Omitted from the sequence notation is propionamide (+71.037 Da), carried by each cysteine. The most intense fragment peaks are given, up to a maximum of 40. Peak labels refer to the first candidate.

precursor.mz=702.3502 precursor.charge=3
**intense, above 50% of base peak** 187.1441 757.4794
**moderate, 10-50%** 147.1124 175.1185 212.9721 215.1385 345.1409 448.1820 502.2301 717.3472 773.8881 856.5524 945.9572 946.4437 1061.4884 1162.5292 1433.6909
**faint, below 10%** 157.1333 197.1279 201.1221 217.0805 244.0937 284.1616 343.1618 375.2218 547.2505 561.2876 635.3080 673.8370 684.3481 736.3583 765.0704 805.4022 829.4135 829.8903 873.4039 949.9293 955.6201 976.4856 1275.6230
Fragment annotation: 147.1124 (y1), 187.1441 (a2), 197.1279 (b2-H2O), 201.1221 (int LS), 215.1385 (b2), 217.0805 (int SE), 284.1616 (b3-H2O), 345.1409 (int SEQ), 375.2218 (y3), 635.3080 (y5), 673.8370 (y12 2+), 717.3472 (y13 2+), 736.3583 (y6), 773.8881 (y14 2+), 829.4135 (y15-NH3 2+), 873.4039 (y7), 945.9572 (y17 2+), 1061.4884 (y9), 1162.5292 (y10), 1275.6230 (y11), 1433.6909 (y13)
Candidate: TLSEQLSAITSTHTMEVEK (0.99)
Mods: none
Formula: C88H149N23O34S
Calculated monoisotopic mass: 2104.0358 Da
Error: -3.3 ppm
Bonds covered: 12 of 18
Species: Bos taurus
Order not fixed by the main ion series: T1-L2, S3-Q5, S11-T12, M15-E16, V17-E18
Further peaks fit a co-eluting peptide: FGNEVVPVTITVK (2+, m/z 701.90): 448.1820 (b4), 547.2505 (b5), 757.4794 (y7), 856.5524 (y8), 955.6201 (y9)

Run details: Biological source: Bos taurus. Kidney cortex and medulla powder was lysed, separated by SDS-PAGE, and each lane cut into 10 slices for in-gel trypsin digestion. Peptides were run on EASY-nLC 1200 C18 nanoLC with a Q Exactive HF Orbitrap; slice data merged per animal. Sample details: strain: German Holstein; material: kidney cortex and medulla; medium: total mixed ration, 15% crude protein. The digestion used trypsin. Data acquired on Q Exactive HF.